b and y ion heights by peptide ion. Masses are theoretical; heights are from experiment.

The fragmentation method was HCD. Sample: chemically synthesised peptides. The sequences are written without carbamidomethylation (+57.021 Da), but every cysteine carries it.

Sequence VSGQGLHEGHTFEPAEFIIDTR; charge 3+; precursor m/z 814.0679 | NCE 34
175.1190  9.6 "y1";
187.1077  14.1 "b2";
276.1666  100.0 "y2";
391.1936  6.5 "y3";
501.7412  10.8 "b10++";
504.2776  14.8 "y4";
531.2849  12.1 "y9++";
552.2651  11.7 "b11++";
617.3617  18.1 "y5";
625.7993  7.2 "b12++";
679.3522  5.0 "b7";
690.3206  13.9 "b13++";
738.8469  3.9 "b14++";
764.4301  22.9 "y6";
788.3937  3.0 "y13++";
808.3948  6.2 "b8";
838.8868  5.1 "b16++";
865.4163  2.8 "b9";
893.4727  26.1 "y7";
949.9552  5.0 "y16++";
964.5098  21.4 "y8";
1002.4752  7.6 "b10";
1035.0079  3.8 "y18++";
1061.5626  95.6 "y9";
1103.5228  4.6 "b11";
1127.5480  3.2 "y20++";
1171.0640  4.9 "y21++";
1190.6052  16.4 "y10";
1250.5913  3.8 "b12";
1337.6736  16.7 "y11";
1379.6339  14.1 "b13";
1438.7213  8.2 "y12";
1632.8016  2.6 "y14"

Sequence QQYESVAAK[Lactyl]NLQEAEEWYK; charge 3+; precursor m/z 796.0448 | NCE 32
147.1128  100.0 "y1";
257.1244  20.3 "b2";
310.1761  39.6 "y2";
313.1526  31.9 "y4++";
420.1878  5.4 "b3";
496.2554  64.4 "y3";
539.2642  24.7 "b9++";
549.2303  17.2 "b4";
625.2980  35.2 "y4";
636.2624  2.8 "b5";
652.8277  5.7 "b11++";
655.3066  1.4 "y10++";
735.3308  23.0 "b6";
754.3406  9.7 "y5";
806.3679  31.7 "b7";
825.3777  58.0 "y6";
881.4182  4.1 "b15++";
954.4203  72.3 "y7";
1077.5211  7.9 "b9";
1082.4789  42.9 "y8";
1120.5107  5.1 "b18++";
1191.5641  10.0 "b10";
1195.5630  21.3 "y9";
1304.6481  6.5 "b11";
1309.6060  48.3 "y10";
1509.7220  3.3 "y11";
1580.7592  4.0 "y12"

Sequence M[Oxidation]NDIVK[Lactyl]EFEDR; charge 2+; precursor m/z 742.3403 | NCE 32
175.1190  44.5 "y1";
262.0856  14.2 "b2";
290.1459  6.8 "y2";
377.1125  34.0 "b3";
419.1885  2.0 "y3";
490.1966  6.2 "b4";
533.2497  0.8 "b8++";
554.2877  1.7 "y8++";
566.2569  9.6 "y4";
589.2650  1.8 "b5";
611.8011  1.3 "y9++";
695.2995  11.5 "y5";
895.4156  100.0 "y6";
994.4840  22.4 "y7";
1107.5681  7.3 "y8";
1222.5950  7.9 "y9";
1336.6379  2.3 "y10"

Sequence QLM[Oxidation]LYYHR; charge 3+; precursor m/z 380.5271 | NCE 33
156.5926  2.4 "y2++";
175.1190  100.0 "y1";
242.1499  6.0 "b2";
312.1779  16.9 "y2";
475.2412  27.4 "y3";
638.3045  15.5 "y4"

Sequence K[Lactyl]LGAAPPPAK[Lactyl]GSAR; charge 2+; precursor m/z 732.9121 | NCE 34
175.1190  8.6 "y1";
314.2074  11.2 "b2";
371.2289  19.2 "b3";
379.7114  2.2 "y7++";
390.2096  1.3 "y4";
428.2378  9.7 "y8++";
442.2660  9.6 "b4";
476.7642  15.9 "y9++";
513.3031  4.4 "b5";
590.3256  1.0 "y5";
661.3628  1.1 "y6";
758.4155  6.9 "y7";
855.4683  16.0 "y8";
952.5211  100.0 "y9";
1023.5582  21.8 "y10";
1094.5953  5.4 "y11";
1151.6167  40.9 "y12";
1264.7008  4.0 "y13"

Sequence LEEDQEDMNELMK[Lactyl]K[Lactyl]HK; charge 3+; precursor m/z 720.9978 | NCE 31
147.1128  36.1 "y1";
242.6475  4.6 "y3++";
243.1339  100.0 "b2";
284.1717  51.9 "y2";
342.7056  5.9 "y4++";
372.1765  5.1 "b3";
408.2258  9.9 "y5++";
464.7679  10.2 "y6++";
484.2878  35.8 "y3";
487.2035  4.8 "b4";
529.2892  26.7 "y7++";
586.3106  18.4 "y8++";
615.2620  0.8 "b5";
651.8309  2.2 "y9++";
684.4039  28.9 "y4";
709.3444  12.9 "y10++";
744.3046  1.0 "b6";
773.8657  37.1 "y11++";
815.4444  47.1 "y5";
837.8949  26.6 "y12++";
895.4084  2.6 "y13++";
928.5284  30.6 "y6";
959.9297  18.9 "y14++";
1024.4509  1.2 "y15++";
1057.5710  9.1 "y7";
1171.6140  25.4 "y8";
1302.6544  24.2 "y9";
1417.6814  7.0 "y10";
1546.7240  3.1 "y11"

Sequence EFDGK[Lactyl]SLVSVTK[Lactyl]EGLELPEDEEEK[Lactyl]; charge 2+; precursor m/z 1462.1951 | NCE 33
606.2617  7.2 "y4";
649.2828  15.4 "b5";
849.3989  8.7 "b7";
947.3840  100.0 "y7";
988.4651  8.4 "y16++";
1060.4680  24.7 "y8";
1189.5106  11.0 "y9";
1359.6162  14.1 "y11";
1488.6588  12.4 "y12";
1688.7749  10.2 "y13";
1789.8225  8.0 "y14"

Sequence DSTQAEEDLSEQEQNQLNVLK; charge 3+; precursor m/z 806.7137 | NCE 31
147.1128  100.0 "y1";
203.0663  22.5 "b2";
260.1969  75.0 "y2";
359.2653  33.8 "y3";
432.1725  2.0 "b4";
473.3082  41.7 "y4";
503.2096  22.0 "b5";
543.3011  2.2 "y9++";
586.3923  31.2 "y5";
632.2522  16.4 "b6";
714.4509  14.5 "y6";
715.3677  13.3 "y12++";
771.9097  3.4 "y13++";
828.4938  30.6 "y7";
829.4232  0.9 "y14++";
876.3218  9.8 "b8";
893.9445  3.4 "y15++";
956.5524  14.4 "y8";
958.4658  2.8 "y16++";
989.4058  2.3 "b9";
1076.4379  2.9 "b10";
1085.5950  16.3 "y9";
1108.5375  4.2 "y19++";
1213.6536  3.4 "y10";
1342.6962  1.7 "y11"